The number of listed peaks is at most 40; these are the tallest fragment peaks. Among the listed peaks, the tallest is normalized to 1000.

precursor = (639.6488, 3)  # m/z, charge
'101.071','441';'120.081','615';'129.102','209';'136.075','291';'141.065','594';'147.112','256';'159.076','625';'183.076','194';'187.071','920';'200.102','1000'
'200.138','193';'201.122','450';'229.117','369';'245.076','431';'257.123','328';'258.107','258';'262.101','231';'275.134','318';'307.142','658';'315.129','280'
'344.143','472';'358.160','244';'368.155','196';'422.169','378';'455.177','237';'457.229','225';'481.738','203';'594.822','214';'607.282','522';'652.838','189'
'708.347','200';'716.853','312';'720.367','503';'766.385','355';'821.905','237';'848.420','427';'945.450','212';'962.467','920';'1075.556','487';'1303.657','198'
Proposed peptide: ADAQVEDLLNQLK(+57.02)DC(+57.02)K
Estimated confidence: 0.90
Close rivals: n/a
PTMs: carbamidomethylation on K13 and carbamidomethylation on C15; Calculated mass: 1915.9309 Da; Mass error: -3.3 ppm; Intensity explained: 79%; Bond coverage: 14 of 15; Observed mass: 1915.925 Da
Peak assignments:
147.112,y1
307.142,y2
422.169,y3
607.282,y4
720.367,y5
848.420,y6
962.467,y7
481.738,y7^2+
1075.556,y8
594.822,y9^2+
1303.657,y10
716.853,y11^2+
766.385,y12^2+
187.071,b2
258.107,b3
129.102,y1-H2O
945.450,y7-NH3
708.347,y11-NH3^2+
821.905,y13-NH3^2+
368.155,b4-H2O
159.076,a2
200.102,AQ internal
201.122,VE-CO internal
229.117,VE internal
245.076,ED internal
315.129,DAQ internal
344.143,VED internal
358.160,EDL internal
457.229,VEDL internal
101.071,imm. Q

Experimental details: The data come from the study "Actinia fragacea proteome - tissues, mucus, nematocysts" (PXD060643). In terms of species, the sample is from Actinia fragacea. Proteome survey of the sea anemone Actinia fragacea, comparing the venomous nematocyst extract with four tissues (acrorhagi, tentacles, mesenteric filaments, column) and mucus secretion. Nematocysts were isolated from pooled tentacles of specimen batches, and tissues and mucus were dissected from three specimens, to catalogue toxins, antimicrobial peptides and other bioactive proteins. Recorded for this sample: extract: SDT buffer protein extract, trypsin digest. Digestion of the proteins employed trypsin. These are HCD spectra acquired on Q Exactive HF.